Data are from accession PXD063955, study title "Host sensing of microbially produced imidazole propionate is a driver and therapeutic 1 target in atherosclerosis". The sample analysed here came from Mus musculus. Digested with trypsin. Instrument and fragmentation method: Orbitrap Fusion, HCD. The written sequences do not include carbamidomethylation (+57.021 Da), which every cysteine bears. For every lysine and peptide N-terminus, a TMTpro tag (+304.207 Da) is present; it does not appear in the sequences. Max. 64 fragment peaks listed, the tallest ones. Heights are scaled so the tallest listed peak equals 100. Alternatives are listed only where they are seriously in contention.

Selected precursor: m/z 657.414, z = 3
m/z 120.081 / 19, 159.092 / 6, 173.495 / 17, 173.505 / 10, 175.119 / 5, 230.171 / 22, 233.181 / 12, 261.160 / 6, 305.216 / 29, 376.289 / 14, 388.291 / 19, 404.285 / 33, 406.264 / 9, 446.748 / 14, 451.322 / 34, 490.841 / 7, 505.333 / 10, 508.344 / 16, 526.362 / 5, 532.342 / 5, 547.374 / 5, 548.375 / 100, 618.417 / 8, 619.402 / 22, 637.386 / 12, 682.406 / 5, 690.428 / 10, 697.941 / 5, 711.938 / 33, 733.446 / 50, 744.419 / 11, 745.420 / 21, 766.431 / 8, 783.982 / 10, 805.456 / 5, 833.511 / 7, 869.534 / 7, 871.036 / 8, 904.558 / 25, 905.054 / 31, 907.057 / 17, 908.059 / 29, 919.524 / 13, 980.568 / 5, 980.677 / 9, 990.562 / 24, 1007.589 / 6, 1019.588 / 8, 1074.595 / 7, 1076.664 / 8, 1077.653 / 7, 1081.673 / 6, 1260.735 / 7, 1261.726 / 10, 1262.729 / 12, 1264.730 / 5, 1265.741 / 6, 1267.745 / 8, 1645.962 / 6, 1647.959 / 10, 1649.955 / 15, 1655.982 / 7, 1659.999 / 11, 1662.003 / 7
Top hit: VTLDWAKPK
Reliability: confident
Mods: only the fixed ones
Chemical formula: C74[13C]21H155N15[15N]6O22
Share of listed intensity explained: 46%
Backbone bonds with an ion: 8 of 8
Protein's organism: Mus musculus
Order taken from the database: none
Peak annotations: imm. W = 159.092 | cleaved tag = 305.216 | a1+ = 376.289 | b1+ = 404.285 | y1+ = 451.322 | y3++ = 490.841 | b2+ = 505.333 | y4++ = 526.362 | y2+ = 548.375 | b3+ = 618.417 | y5++ = 619.402 | internal WAK = 690.428 | b7++ = 711.938 | b4+ = 733.446 | y8++ = 783.982 | internal DWAK = 805.456 | b5+ = 919.524 | y3+ = 980.677 | b6+ = 990.562
Probable co-eluting peptide: TPAGNFVTLEEGK (3+), giving y2+ = 508.344 | y3+ = 637.386 | b5+ = 745.420 | y4+ = 766.431 | y6+ = 980.568